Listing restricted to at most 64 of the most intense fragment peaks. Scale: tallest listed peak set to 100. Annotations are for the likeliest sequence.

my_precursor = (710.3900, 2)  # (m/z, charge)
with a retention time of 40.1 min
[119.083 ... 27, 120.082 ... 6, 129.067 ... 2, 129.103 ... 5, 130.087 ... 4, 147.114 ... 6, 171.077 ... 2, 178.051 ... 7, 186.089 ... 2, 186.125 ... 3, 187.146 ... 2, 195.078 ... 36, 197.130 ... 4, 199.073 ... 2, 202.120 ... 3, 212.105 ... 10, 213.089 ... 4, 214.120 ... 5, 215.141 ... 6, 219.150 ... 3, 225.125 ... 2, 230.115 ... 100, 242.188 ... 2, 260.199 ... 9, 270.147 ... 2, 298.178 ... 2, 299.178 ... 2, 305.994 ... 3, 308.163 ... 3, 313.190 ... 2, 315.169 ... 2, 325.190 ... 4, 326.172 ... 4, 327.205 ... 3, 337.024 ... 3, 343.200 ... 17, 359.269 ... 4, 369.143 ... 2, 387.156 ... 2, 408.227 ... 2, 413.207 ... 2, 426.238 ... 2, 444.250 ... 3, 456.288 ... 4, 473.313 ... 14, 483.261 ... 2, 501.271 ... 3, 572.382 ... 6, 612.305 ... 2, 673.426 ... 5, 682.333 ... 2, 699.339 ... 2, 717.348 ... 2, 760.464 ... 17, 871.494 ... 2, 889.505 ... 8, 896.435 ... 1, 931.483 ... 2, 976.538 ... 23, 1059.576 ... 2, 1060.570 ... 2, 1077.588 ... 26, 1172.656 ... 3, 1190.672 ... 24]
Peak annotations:
147.114 → y1 +K
260.199 → y2 +L
359.269 → y3 +V
473.313 → y4 +N
572.382 → y5 +V
673.426 → y6 +T
760.464 → y7 +S
889.505 → y8 +E
976.538 → y9 +S
1077.588 → y10 +T
1190.672 → y11 +L
230.115 → b2 +TQ
343.200 → b3 +L
444.250 → b4 +T
129.103 → y1-H2O
130.087 → y1-NH3
242.188 → y2-H2O
456.288 → y4-NH3
871.494 → y8-H2O
1059.576 → y10-H2O
1060.570 → y10-NH3
1172.656 → y11-H2O
212.105 → b2-H2O
213.089 → b2-NH3
325.190 → b3-H2O
326.172 → b3-NH3
426.238 → b4-H2O
202.120 → a2
186.125 → internal-VN-CO
187.146 → internal-LT-CO
197.130 → internal-LT-H2O
214.120 → internal-VN
215.141 → internal-LT
313.190 → internal-VNV
315.169 → internal-TVN
327.205 → internal-NVL
Sequence: TQLTSESTVNVLK (99%)
PTMs: none | Elemental formula: C60H106N16O23 | Monoisotopic mass: 1418.7617 Da | Matched intensity: 73% | Bond coverage: 11 of 12 | Protein: Voltage-dependent calcium channel gamma-5 subunit (CACNG5, Q9UF02) | Protein positions: 83-95 | Neutral mass: 1418.765 Da | Order not shown by the fragments: T1-Q2

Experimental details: Species of origin: Homo sapiens. Fragmentation | HCD.